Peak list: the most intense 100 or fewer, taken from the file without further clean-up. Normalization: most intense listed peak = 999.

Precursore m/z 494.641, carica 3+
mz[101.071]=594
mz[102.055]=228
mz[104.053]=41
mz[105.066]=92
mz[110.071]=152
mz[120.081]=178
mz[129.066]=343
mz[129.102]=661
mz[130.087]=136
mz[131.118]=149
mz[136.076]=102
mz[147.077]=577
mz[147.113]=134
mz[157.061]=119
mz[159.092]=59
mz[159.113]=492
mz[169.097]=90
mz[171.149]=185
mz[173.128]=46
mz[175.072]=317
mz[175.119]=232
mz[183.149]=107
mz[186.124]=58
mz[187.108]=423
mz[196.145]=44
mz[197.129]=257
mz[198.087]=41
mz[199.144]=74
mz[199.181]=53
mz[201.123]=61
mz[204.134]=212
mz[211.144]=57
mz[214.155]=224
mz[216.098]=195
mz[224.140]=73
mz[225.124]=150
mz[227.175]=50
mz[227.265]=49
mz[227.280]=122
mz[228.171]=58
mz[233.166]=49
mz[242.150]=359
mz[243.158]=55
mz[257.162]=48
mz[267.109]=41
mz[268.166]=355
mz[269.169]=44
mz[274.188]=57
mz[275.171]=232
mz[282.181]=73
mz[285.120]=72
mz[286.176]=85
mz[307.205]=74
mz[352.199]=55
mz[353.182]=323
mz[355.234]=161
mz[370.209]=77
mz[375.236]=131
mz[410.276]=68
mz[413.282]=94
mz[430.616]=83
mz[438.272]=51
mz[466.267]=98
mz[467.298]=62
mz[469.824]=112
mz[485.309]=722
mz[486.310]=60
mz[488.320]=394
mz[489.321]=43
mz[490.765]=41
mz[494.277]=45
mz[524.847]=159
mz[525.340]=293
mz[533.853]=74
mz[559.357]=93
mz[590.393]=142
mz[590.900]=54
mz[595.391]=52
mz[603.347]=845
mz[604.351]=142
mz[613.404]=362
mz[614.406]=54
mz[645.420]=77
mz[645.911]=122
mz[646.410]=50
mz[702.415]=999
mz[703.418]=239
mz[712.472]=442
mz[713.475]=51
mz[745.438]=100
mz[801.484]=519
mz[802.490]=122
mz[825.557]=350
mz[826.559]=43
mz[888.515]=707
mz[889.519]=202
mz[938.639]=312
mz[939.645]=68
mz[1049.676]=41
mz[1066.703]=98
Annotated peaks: 147.113 = y1 +K | 204.134 = y2 +G | 275.171 = y3 +A | 485.309 = y5 +PI | 243.158 = y5^2 | 613.404 = y6 +K | 307.205 = y6^2 | 712.472 = y7 +V | 825.557 = y8 +L | 413.282 = y8^2 | 938.639 = y9 +L | 469.824 = y9^2 | 1066.703 = y10 +Q | 533.853 = y10^2 | 590.393 = y11^2 +L | 175.072 = b2 +SS | 129.102 = y1-18 | 130.087 = y1-17 | 186.124 = y2-18 | 187.108 = y2-17 | 257.162 = y3-18 | 1049.676 = y10-17 | 525.340 = y10-17^2 | 645.911 = y12-17^2 | 157.061 = b2-18 | 285.120 = b3-18 | 147.077 = a2 | 242.150 = internal-IAG | 282.181 = internal-PIA | 355.234 = internal-LQL | 370.209 = internal-QLQ | 410.276 = internal-KPIA | 101.071 = Imm-Q | 486.310 = y5 iso1 | 590.900 = y11^2 iso1 | 614.406 = y6 iso1 | 646.410 = y12-17^2 iso1 | 713.475 = y7 iso1 | 826.559 = y8 iso1 | 939.645 = y9 iso1
Proposed peptides: {"SSQLQLLVKPIAGK": 0.99}
PTMs: none
Calculated mass: 1480.8977 Da
Intensity explained: 44%
Specificity: one end was not made by the enzyme
Order not shown by the fragments: P10-I11

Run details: The proteins underwent trypsin digestion. Spectra were acquired by HCD fragmentation.